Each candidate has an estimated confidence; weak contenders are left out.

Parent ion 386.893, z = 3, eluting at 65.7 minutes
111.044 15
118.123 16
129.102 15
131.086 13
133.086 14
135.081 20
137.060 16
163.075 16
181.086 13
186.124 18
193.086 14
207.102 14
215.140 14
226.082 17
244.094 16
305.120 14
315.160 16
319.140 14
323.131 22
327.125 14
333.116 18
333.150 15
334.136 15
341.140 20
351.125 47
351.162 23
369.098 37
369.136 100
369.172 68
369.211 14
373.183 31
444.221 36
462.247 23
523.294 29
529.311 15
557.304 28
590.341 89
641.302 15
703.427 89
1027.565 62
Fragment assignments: [(590.341, "y4"), (703.427, "y5"), (1027.565, "y8-H2O"), (523.294, "y8 2+"), (462.247, "y3"), (215.140, "a2")]
Peptide matches:
1) LENVIKTRW	99%
Calculated mass: 1157.6557 Da
Intensity explained: 28%
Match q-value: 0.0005
From protein: Exportin-1 (XPO1, O14980)
Protein's organism: Homo sapiens
Measured neutral mass: 1157.657 Da

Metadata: organism=Homo sapiens. Sample details: material: primary tumor tissue (rectum); clinical group: rectum adenocarcinoma; extract: HLA class I peptides (W6/32 immunoprecipitation). Proteolytic digestion was not part of the sample preparation. Spectrometer: Orbitrap Ascend.